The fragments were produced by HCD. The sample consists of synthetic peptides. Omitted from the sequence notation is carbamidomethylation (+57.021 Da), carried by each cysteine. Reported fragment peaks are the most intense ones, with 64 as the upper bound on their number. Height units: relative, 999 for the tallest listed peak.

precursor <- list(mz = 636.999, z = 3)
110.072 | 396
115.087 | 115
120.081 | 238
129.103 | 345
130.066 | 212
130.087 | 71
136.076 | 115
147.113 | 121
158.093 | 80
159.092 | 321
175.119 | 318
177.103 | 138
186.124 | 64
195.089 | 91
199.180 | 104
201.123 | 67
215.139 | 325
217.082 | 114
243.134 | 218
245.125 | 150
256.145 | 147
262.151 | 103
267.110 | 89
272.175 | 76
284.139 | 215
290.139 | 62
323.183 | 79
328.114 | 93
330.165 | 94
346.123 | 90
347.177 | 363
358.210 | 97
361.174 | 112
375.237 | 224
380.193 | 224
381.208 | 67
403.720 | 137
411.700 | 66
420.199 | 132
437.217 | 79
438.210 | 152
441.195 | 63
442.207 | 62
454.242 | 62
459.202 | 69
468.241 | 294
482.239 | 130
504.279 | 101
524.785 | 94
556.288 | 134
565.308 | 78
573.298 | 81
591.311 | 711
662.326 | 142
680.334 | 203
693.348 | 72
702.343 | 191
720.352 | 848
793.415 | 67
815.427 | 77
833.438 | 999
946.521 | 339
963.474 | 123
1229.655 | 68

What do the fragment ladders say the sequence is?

At charge 3+, a precursor m/z of 636.999 gives a neutral mass of 1907.975 Da.

Beginning at water plus a proton (19.018), read the y ions from the C-terminus:
y1 175.119: +156.101 = R
y2 262.151: +87.032 = S
y3 375.237: +113.086 = L/I
y4 504.279: +129.042 = E
y5 591.311: +87.032 = S
y6 720.352: +129.041 = E
y7 833.438: +113.086 = L/I
y8 946.521: +113.083 = L/I
y10 1229.655: +283.134 = a gap that may be P + W (this step gives no order)
Step from the last y ion to MH+: 679.33 = residues not identified by this step

b series, reading in from the N-terminus, initial value a proton (1.007):
b2 243.134: +242.127 = a gap that may be E + L/I, or K + N (this step gives no order)
b3 380.193: +137.059 = H
b4 437.217: +57.024 = G
b5 565.308: +128.091 = K
b6 680.334: +115.026 = D
b8 963.474: +283.140 = a gap that may be P + W (this step gives no order)

These singly charged ions give only part of the sequence: <242.127>HGKD<283.140>LLESELSR. Any L could be I.

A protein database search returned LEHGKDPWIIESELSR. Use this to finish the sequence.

242.127 Da is LE, whose residues add up to 242.127.
283.140 Da is PW, whose residues add up to 283.132.
Peptide mass: 1907.974 Da (calculated).

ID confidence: almost certain
Peak assignments: [(110.07, "H immonium"), (158.09, "y1-NH3"), (159.09, "W immonium"), (175.12, "y1"), (186.12, "internal GK"), (195.09, "internal HG"), (201.12, "internal LS"), (215.14, "a2"), (217.08, "internal ES"), (243.13, "b2"), (245.13, "y2-NH3"), (256.15, "internal PW-CO"), (262.15, "y2"), (267.11, "internal EH"), (284.14, "internal PW"), (323.18, "internal HGK"), (328.11, "internal ESE-H2O"), (330.17, "internal IES"), (346.12, "internal ESE"), (358.21, "y3-NH3"), (375.24, "y3"), (380.19, "b3"), (437.22, "b4"), (438.21, "internal HGKD"), (482.24, "b8++"), (504.28, "y4"), (556.29, "y14+++"), (565.31, "b5"), (573.30, "y5-H2O"), (591.31, "y5"), (662.33, "b6-H2O"), (680.33, "b6"), (702.34, "y6-H2O"), (720.35, "y6"), (815.43, "y7-H2O"), (833.44, "y7"), (946.52, "y8"), (963.47, "b8"), (1229.66, "y10")]